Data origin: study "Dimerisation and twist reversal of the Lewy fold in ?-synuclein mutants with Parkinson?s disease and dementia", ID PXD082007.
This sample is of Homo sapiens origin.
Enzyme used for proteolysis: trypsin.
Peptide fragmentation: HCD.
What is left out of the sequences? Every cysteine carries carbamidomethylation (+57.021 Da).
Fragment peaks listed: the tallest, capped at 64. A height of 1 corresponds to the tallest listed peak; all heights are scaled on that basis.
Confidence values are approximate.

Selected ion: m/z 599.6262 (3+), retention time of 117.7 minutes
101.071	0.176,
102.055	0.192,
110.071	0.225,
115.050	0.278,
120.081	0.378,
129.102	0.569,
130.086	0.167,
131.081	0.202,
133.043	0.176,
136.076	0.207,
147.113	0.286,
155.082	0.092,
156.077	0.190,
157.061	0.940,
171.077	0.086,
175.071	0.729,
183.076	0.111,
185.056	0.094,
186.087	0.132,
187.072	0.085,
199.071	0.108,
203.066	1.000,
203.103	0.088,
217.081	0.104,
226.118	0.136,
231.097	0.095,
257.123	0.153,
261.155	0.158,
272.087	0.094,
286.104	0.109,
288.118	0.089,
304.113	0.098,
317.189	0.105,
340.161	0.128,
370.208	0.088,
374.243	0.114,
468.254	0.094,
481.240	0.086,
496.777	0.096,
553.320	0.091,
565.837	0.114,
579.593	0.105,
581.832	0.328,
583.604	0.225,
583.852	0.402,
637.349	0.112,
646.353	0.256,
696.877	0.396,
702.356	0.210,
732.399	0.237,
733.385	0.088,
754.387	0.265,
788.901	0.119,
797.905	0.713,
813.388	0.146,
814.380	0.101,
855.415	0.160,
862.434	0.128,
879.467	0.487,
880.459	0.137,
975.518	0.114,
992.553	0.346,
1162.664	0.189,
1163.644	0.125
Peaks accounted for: y1 +K at 147.113; y2 +N at 261.155; y2++ at 131.081; y3 +L at 374.243; y6 +SRD at 732.399; y7 +F at 879.467; y8 +L at 992.553; y8++ at 496.777; y9++ +L at 553.320; y10 +G at 1162.664; y10++ at 581.832; y11++ +E at 646.353; y12++ +T at 696.877; y13++ +D at 754.387; y14++ +S at 797.905; y15++ +D at 855.415; b2 +SD at 203.066; y1-H2O at 129.102; y1-NH3 at 130.086; y7-NH3 at 862.434; y8-NH3 at 975.518; y11-H2O++ at 637.349; y14-H2O++ at 788.901; b2-H2O at 185.056; b3-H2O at 272.087; a2 at 175.071; int EG at 187.072; int DT-H2O at 199.071; int TE-CO at 203.103; int DT at 217.081; int TE at 231.097; int SDT-H2O at 286.104; int TEG at 288.118; int SDT at 304.113; immonium E at 102.055; immonium F at 120.081
Best candidate: SDSDTEGLLFSRDLNK (prob. 0.99)
Bonds covered: 13 of 15
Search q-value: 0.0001
From protein: Band 4.1-like protein 1 (EPB41L1, Q9H4G0)
Location: 648-663
Taxon: Homo sapiens